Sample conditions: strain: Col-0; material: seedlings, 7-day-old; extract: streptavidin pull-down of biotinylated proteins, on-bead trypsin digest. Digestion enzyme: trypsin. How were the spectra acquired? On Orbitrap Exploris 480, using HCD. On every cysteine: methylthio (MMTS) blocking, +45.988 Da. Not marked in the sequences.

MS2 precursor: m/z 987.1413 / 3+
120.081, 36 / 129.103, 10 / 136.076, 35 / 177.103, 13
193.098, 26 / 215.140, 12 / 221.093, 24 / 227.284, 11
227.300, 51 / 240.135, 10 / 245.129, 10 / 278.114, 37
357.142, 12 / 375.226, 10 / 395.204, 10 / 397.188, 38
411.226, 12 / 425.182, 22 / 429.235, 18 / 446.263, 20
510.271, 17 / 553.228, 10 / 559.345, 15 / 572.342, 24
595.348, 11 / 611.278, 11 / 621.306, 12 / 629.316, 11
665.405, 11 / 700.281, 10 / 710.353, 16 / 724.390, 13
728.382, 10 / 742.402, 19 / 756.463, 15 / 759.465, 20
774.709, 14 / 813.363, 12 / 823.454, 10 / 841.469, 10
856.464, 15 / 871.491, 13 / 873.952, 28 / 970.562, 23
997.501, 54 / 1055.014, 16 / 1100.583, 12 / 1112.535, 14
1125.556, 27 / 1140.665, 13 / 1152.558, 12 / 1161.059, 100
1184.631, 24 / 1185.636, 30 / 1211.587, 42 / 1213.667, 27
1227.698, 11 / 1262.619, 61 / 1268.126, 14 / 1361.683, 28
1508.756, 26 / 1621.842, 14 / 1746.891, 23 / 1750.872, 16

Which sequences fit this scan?
GYGFITPDDGSVELFVHQSSIVSEGYR
Match confidence: 0.99

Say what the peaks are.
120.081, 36 immonium F / 129.103, 10 ? / 136.076, 35 immonium Y / 177.103, 13 ?
193.098, 26 a2 / 215.140, 12 internal IT / 221.093, 24 b2 / 227.284, 11 ?
227.300, 51 ? / 240.135, 10 ? / 245.129, 10 ? / 278.114, 37 b3
357.142, 12 ? / 375.226, 10 ? / 395.204, 10 y3 / 397.188, 38 a4
411.226, 12 ? / 425.182, 22 b4 / 429.235, 18 internal SVEL / 446.263, 20 ?
510.271, 17 ? / 553.228, 10 ? / 559.345, 15 ? / 572.342, 24 ?
595.348, 11 ? / 611.278, 11 y5 / 621.306, 12 b6-H2O / 629.316, 11 ?
665.405, 11 ? / 700.281, 10 ? / 710.353, 16 y6 / 724.390, 13 ?
728.382, 10 ? / 742.402, 19 ? / 756.463, 15 ? / 759.465, 20 ?
774.709, 14 ? / 813.363, 12 ? / 823.454, 10 ? / 841.469, 10 ?
856.464, 15 ? / 871.491, 13 ? / 873.952, 28 ? / 970.562, 23 ?
997.501, 54 y9 / 1055.014, 16 y19++ / 1100.583, 12 ? / 1112.535, 14 y20++
1125.556, 27 y10 / 1140.665, 13 ? / 1152.558, 12 y21-NH3++ / 1161.059, 100 y21++
1184.631, 24 ? / 1185.636, 30 ? / 1211.587, 42 y22++ / 1213.667, 27 ?
1227.698, 11 ? / 1262.619, 61 y11 / 1268.126, 14 y23++ / 1361.683, 28 y12
1508.756, 26 y13 / 1621.842, 14 y14 / 1746.891, 23 ? / 1750.872, 16 y15

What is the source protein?
Cold shock protein 1 (CSP1, O65639), residues 23 to 49; number of other genes with the same peptide: 4.